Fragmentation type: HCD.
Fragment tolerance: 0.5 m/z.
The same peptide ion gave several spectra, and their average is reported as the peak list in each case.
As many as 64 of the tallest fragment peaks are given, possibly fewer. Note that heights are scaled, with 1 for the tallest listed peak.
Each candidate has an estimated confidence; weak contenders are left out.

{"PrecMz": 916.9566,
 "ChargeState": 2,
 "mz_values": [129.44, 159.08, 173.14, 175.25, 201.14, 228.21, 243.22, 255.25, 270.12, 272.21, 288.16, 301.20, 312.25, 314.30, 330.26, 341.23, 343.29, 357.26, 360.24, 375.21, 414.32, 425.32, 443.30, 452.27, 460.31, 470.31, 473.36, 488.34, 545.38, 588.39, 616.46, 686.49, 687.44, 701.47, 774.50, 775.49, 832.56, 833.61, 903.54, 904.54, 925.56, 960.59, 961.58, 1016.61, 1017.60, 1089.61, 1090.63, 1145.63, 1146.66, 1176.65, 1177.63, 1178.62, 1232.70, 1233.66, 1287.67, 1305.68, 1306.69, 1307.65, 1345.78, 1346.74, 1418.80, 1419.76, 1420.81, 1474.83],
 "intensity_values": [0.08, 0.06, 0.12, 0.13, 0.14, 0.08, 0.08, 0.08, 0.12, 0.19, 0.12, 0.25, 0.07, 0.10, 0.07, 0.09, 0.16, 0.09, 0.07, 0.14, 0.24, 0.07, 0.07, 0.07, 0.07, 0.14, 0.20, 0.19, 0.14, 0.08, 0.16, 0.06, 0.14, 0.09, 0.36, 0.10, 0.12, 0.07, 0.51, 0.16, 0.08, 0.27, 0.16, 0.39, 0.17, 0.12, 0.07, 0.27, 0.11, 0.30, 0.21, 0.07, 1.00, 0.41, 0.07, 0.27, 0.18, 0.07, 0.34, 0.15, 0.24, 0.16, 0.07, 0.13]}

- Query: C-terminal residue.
  Arginine (R).

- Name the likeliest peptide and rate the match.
  LSSAEISELESAAMAAPR
How sure: 99%
Alternatives: none in contention

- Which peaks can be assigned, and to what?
  173.14 -> a2, 175.25 -> y1, 201.14 -> b2, 255.25 -> y2-NH3, 270.12 -> b3-H2O, 272.21 -> y2, 288.16 -> b3, 341.23 -> b4-H2O, 343.29 -> y3, 414.32 -> y4, 443.30 -> y9-H2O²⁺, 452.27 -> y9²⁺, 460.31 -> a5, 470.31 -> b5-H2O, 488.34 -> b5, 545.38 -> y5, 616.46 -> y6, 687.44 -> y7, 774.50 -> y8, 775.49 -> y8 iso1, 903.54 -> y9, 904.54 -> y9 iso1, 1016.61 -> y10, 1017.60 -> y10 iso1, 1145.63 -> y11, 1146.66 -> b11, 1232.70 -> y12, 1233.66 -> y12 iso1, 1345.78 -> y13, 1346.74 -> y13 iso1, 1419.76 -> b14, 1420.81 -> b14 iso1, 1474.83 -> y14

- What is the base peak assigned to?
  The annotation at m/z 1232.70 is y12, which stands for the last 12 residues (SELESAAMAAPR), charge 1+.